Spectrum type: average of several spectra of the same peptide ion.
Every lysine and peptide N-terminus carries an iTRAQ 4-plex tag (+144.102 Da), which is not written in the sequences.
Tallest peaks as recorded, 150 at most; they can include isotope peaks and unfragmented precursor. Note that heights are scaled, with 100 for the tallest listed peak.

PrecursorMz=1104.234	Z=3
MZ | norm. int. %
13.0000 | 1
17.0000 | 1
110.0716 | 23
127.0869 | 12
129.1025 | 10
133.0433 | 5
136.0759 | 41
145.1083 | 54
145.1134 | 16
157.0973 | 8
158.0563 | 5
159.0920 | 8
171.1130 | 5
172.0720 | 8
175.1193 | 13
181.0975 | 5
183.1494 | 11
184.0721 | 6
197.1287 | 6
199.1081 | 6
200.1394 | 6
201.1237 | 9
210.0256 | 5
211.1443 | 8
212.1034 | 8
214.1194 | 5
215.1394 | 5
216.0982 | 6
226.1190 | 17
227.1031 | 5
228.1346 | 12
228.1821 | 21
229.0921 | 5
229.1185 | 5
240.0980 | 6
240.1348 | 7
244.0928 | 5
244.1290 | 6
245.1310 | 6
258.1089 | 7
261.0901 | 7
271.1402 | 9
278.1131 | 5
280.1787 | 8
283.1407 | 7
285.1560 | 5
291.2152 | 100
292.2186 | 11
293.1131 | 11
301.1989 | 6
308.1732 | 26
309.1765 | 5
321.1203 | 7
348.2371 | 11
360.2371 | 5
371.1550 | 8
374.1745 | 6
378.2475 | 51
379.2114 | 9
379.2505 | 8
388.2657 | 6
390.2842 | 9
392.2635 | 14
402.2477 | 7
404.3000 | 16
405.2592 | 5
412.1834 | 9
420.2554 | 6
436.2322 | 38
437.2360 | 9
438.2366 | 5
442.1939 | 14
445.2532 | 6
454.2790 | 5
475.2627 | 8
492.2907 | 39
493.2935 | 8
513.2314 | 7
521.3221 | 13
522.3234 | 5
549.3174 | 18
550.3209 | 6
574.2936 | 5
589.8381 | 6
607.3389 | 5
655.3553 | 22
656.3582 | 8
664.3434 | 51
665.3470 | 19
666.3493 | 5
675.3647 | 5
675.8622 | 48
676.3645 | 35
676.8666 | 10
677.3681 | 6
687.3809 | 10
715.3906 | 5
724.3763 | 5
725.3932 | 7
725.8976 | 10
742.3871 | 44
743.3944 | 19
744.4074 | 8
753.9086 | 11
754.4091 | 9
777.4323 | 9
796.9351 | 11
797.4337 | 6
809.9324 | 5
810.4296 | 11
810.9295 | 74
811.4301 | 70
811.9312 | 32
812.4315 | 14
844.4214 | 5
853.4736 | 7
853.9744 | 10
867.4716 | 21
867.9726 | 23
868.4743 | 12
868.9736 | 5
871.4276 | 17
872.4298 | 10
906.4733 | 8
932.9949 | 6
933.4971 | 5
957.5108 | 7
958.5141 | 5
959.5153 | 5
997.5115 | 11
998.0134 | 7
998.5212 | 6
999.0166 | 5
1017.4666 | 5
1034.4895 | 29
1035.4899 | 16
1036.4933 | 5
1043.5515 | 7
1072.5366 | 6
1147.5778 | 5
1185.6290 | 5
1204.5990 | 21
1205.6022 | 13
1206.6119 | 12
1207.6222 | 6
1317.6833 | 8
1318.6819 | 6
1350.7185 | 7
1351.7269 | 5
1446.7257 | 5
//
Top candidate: YAGIDIEKGDVGNIMELGIYESYNSK [0.99]
PTMs: only the fixed ones; Chemical formula: C139[13C]9H232N33[15N]3O47S; Order not fixed by the main ion series: G9-D10
Peak annotations: int VG-CO = 129.1025, immonium Y = 136.0759, intact tag = 145.1083, int VG = 157.0973, int GI = 171.1130, int GN = 172.0720, int NI-CO = 200.1394, int ID-CO = 201.1237, int NI = 228.1346, int ID = 229.1185, int IM = 245.1310, int ME = 261.0901, int VGN = 271.1402, int YN = 278.1131, a1 = 280.1787, int GNI = 285.1560, y1 = 291.2152, y1 M+1 = 292.2186, int YE = 293.1131, b1 = 308.1732, b1 M+1 = 309.1765, y2-H2O = 360.2371, int IME = 374.1745, y2 = 378.2475, b2 = 379.2114, y2 M+1 = 379.2505, int EK = 402.2477, b3 = 436.2322, b3 M+1 = 437.2360, b3 M+2 = 438.2366, int KGD = 445.2532, y3-NH3 = 475.2627, y3 = 492.2907, y3 M+1 = 493.2935, a4 = 521.3221, a4 M+1 = 522.3234, b4 = 549.3174, b4 M+1 = 550.3209, y8(2+) = 574.2936, b8(2+) = 589.8381, y4 = 655.3553, y4 M+1 = 656.3582, b5 = 664.3434, b5 M+1 = 665.3470, b5 M+2 = 666.3493, b10(2+) = 675.8622, b10(2+) M+1 = 676.3645, b10(2+) M+2 = 676.8666, b10(2+) M+3 = 677.3681, y5-H2O = 724.3763, b11(2+) = 725.3932, b11(2+) M+1 = 725.8976, y5 = 742.3871, y5 M+1 = 743.3944, y5 M+2 = 744.4074, b12(2+) = 753.9086, b12(2+) M+1 = 754.4091, b6 = 777.4323, b13(2+) = 810.9295, b13(2+) M+1 = 811.4301, b13(2+) M+2 = 811.9312, b13(2+) M+3 = 812.4315, b14(2+) = 867.4716, b14(2+) M+1 = 867.9726, b14(2+) M+2 = 868.4743, b14(2+) M+3 = 868.9736, y6 = 871.4276, y6 M+1 = 872.4298, b7 = 906.4733, b15(2+) = 932.9949, b15(2+) M+1 = 933.4971, b16(2+) = 997.5115, b16(2+) M+1 = 998.0134, b16(2+) M+2 = 998.5212, b16(2+) M+3 = 999.0166, y7-NH3 = 1017.4666, y7 = 1034.4895, y7 M+1 = 1035.4899, y7 M+2 = 1036.4933, y8 = 1147.5778, y9 = 1204.5990, y9 M+1 = 1205.6022, y9 M+2 = 1206.6119, y9 M+3 = 1207.6222, y10 = 1317.6833, y10 M+1 = 1318.6819, b10 = 1350.7185, b10 M+1 = 1351.7269, y11 = 1446.7257

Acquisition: Source species: Plasmodium falciparum. Peptides were fragmented with HCD.